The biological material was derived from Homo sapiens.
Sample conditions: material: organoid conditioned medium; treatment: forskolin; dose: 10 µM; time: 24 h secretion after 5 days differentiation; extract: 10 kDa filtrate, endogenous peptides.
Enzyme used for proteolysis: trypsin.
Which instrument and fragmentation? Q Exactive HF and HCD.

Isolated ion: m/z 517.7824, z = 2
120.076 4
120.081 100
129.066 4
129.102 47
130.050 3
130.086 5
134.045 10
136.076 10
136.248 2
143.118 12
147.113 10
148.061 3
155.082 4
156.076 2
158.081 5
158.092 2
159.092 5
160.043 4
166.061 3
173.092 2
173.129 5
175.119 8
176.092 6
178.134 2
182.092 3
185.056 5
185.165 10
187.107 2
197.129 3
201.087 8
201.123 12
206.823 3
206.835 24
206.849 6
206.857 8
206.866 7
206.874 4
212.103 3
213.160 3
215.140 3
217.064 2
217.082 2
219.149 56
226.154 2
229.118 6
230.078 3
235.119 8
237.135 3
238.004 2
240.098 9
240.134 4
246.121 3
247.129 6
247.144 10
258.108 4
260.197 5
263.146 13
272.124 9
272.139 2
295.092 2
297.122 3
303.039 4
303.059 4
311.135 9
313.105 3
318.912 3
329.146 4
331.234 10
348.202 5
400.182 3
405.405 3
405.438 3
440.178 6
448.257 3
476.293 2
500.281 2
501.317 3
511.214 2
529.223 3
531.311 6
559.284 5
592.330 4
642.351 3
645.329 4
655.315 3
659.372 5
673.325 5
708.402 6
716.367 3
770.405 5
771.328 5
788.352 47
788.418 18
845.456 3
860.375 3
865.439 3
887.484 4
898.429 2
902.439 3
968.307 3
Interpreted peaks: y1 147.113, y2 260.197, y3 331.234, y5 531.311, y6 659.372, y7 788.418, y8 887.484, b2 247.144, y1-H2O 129.102, y1-NH3 130.086, y6-NH3 642.351, y7-H2O 770.405, a2 219.149, internal AEA 272.124, internal EQA-H2O 311.135, internal EQA 329.146, internal QAEA 400.182, immonium F 120.081
Leading candidate: FVEQAEALK
How sure: high
Modified residues: none
Calculated monoisotopic mass: 1033.5444 Da
Precursor error: +5.6 ppm
Bonds covered: 7 of 8
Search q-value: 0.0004
From protein: Peroxiredoxin-5, mitochondrial (PRDX5, P30044)
Protein positions: 108-116
Measured neutral mass: 1033.550 Da